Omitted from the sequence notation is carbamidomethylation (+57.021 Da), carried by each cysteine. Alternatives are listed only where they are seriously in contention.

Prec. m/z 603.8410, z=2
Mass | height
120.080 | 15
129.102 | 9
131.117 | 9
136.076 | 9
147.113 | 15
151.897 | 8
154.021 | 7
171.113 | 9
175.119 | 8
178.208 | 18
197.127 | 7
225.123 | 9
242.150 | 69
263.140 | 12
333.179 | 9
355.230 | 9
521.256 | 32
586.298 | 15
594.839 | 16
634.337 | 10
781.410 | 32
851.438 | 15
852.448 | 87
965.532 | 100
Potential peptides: {"IQIAFLSTDAK": "almost certain"}
Modifications: none
Chemical formula: C55H91N13O17
Matched intensity: 76%
Backbone bonds with an ion: 7 of 10
Precursor neutral mass: 1205.667 Da
Order not fixed by the main ion series: I1-Q2, S7-T8, D9-A10
Explained peaks: 120.080 is F immonium | 129.102 is y1-H2O+ | 147.113 is y1+ | 225.123 is b2-NH3+ | 242.150 is b2+ | 333.179 is y3+ | 521.256 is y5+ | 594.839 is parent-H2O++ | 634.337 is y6+ | 781.410 is y7+ | 852.448 is y8+ | 965.532 is y9+

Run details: Organisms in this study: Spodoptera frugiperda and Trichoplusia ni. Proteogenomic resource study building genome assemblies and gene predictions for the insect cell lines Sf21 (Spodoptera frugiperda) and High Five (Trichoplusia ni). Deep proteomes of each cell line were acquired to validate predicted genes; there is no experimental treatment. Sample conditions: strain: High Five; material: cells; extract: tryptic peptides, high pH reversed-phase prefractionated; method: MaxQuant Andromeda peak list, HCD FTMS. Protease used: trypsin. Charge deconvolution was applied to those fragments whose charge was readable.